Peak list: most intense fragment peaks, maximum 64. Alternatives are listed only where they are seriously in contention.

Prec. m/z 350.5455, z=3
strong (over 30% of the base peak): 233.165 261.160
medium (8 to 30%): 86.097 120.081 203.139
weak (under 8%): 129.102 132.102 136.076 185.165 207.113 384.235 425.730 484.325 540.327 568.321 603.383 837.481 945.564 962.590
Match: SPRQPPRLV
How sure: strong, 90%
Formula: C46H80N16O12
Mass error: +0.5 ppm
Bonds covered: 2 of 8
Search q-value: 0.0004
Neutral mass: 1048.615 Da
Residues whose order the peaks leave open: P2-P5, P6-V9
Interpreted peaks: 86.097 = L/I immonium; 484.325 = y4+; 945.564 = y8-NH3+; 962.590 = y8+

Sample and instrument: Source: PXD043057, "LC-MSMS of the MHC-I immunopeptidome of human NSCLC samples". Organism: Homo sapiens. The workflow contained no protease digestion step. Spectra from orbitrap.